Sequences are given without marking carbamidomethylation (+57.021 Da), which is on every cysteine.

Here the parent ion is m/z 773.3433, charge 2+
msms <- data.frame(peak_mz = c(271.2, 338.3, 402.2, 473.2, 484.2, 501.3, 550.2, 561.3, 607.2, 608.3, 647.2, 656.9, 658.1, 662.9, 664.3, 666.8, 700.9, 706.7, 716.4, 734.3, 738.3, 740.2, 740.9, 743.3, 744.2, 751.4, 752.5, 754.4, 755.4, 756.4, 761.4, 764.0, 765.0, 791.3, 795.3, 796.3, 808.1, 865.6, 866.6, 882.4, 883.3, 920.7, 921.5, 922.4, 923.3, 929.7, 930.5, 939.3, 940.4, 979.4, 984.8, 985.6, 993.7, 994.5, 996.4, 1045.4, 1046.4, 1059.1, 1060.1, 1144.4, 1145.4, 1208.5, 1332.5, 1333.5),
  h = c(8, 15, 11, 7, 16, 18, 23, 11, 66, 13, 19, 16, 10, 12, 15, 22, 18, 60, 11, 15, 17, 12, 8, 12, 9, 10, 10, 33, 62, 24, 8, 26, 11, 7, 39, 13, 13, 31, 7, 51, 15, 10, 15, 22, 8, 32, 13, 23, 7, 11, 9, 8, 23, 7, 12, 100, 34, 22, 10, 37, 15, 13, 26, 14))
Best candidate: NVGMVYSGMGPDYR
Confidence in the match: 99%
Theoretical neutral mass: 1544.6752 Da
Mass error: -2.0 ppm
Explained intensity: 58%
Bonds covered: 11 of 13
Assignments:
338.3  y2 +YR
550.2  y4 +PD
607.2  y5 +G
738.3  y6 +M
795.3  y7 +G
882.4  y8 +S
1045.4  y9 +Y
1144.4  y10 +V
1332.5  y12 +GM
666.8  y12++
716.4  y13++ +V
271.2  b3 +NVG
402.2  b4 +M
501.3  b5 +V
664.3  b6 +Y
751.4  b7 +S
939.3  b9 +GM
996.4  b10 +G
1208.5  b12 +PD
484.2  b5-NH3
647.2  b6-NH3
734.3  b7-NH3
791.3  b8-NH3
922.4  b9-NH3
979.4  b10-NH3
473.2  a5
608.3  y5 iso1
796.3  y7 iso1
883.3  y8 iso1
923.3  b9-NH3 iso1
940.4  b9 iso1
1046.4  y9 iso1
1145.4  y10 iso1
1333.5  y12 iso1

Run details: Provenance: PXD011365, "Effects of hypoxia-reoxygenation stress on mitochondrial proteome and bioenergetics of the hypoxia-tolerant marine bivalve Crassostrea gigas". The sample comes from Magallana gigas. The proteins underwent trypsin digestion. Fragment m/z values are accurate only to about 0.5.